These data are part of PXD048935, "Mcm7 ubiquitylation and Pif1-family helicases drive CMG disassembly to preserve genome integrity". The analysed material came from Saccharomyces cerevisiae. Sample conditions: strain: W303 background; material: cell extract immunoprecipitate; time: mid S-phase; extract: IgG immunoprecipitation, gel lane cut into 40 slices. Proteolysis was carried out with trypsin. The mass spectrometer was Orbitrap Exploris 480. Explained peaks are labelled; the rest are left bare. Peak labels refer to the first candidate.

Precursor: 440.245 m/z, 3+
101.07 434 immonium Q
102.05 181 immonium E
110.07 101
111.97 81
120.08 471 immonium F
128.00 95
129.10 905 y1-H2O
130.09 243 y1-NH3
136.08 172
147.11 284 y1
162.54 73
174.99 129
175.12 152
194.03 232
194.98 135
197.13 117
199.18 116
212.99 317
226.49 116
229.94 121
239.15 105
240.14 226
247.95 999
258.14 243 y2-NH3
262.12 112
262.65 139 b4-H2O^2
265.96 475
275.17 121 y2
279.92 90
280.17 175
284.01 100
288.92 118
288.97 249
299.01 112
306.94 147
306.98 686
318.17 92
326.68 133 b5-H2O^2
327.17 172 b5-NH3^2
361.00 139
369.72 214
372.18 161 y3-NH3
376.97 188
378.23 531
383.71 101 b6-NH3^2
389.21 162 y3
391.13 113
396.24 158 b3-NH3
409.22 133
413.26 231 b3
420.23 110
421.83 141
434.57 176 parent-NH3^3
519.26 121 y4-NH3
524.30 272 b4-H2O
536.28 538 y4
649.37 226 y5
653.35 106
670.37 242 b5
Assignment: RKQEQIFNQK
Probability correct: 0.99
Modifications: none
Molecular formula: C57H95N19O17
Calculated monoisotopic mass: 1317.7153 Da
Share of listed intensity explained: 44%
Cleavages seen: 6 of 9
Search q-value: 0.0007
Protein match: Coatomer subunit gamma (SEC21, P32074)
Order taken from the database: R1-Q3, E4-Q5